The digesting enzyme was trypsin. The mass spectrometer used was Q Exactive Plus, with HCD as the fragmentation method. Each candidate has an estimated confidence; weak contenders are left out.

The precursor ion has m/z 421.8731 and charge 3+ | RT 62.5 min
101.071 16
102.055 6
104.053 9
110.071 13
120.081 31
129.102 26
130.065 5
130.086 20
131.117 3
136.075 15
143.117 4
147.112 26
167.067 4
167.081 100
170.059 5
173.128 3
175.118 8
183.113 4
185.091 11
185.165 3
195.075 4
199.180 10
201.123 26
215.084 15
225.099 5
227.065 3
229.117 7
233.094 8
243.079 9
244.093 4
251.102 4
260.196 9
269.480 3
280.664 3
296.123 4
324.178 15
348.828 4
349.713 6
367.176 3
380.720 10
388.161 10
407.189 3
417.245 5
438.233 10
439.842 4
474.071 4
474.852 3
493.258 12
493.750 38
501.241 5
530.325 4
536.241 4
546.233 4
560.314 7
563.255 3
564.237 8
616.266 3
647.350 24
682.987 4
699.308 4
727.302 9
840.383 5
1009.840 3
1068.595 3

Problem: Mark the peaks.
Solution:
147.112 y1+ +K
260.196 y2+ +L
560.314 y4+ +HY
280.664 y4++
647.350 y5+ +S
324.178 y5++
380.720 y6++ +I
438.233 y7++ +D
129.102 y1-H2O+
130.086 y1-NH3+
493.258 y8-H2O++
493.750 y8-NH3++
243.079 b2-H2O+
102.055 a1+
233.094 a2+
388.161 int. SHY
501.241 int. ISHY
101.071 Imm-Q
104.053 Imm-M
110.071 Imm-H
136.075 Imm-Y

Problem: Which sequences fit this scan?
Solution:
#1 EMQDISHYLK, probability 0.99